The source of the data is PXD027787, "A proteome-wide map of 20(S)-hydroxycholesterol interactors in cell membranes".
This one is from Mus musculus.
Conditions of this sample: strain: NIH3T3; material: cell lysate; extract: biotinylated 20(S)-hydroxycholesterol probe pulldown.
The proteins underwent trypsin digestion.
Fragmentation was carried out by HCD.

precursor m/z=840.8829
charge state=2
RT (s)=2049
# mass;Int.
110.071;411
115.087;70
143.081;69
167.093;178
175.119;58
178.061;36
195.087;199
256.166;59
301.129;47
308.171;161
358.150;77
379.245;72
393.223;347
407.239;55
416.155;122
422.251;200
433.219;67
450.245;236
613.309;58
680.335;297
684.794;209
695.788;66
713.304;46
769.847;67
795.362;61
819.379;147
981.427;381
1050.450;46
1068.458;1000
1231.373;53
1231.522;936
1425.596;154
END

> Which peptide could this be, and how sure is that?
[Carbamyl]-VIGHYSGEDATDAFR [strong, 85%]

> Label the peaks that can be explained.
110.071 Imm-H, 115.087 a1, 143.081 b1, 167.093 internal GH-CO, 175.119 y1, 195.087 internal GH, 256.166 b2, 301.129 internal HY, 308.171 internal IGH, 358.150 internal GHY, 393.223 y3, 422.251 a4, 450.245 b4, 613.309 b5, 680.335 y6, 684.794 y12++, 713.304 y13++, 769.847 y14++, 795.362 y7, 981.427 y9, 1050.450 y10-H2O, 1068.458 y10, 1231.522 y11, 1425.596 y13

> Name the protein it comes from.
Acyl-CoA 6-desaturase (Fads2, Q9Z0R9), residues 59 to 73.

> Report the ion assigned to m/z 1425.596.
The ion y13 accounts for m/z 1425.596: the last 13 residues (GHYSGEDATDAFR), charge 1+.

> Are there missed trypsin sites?
It has none.

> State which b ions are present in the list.
b1, b2, b4 and b5.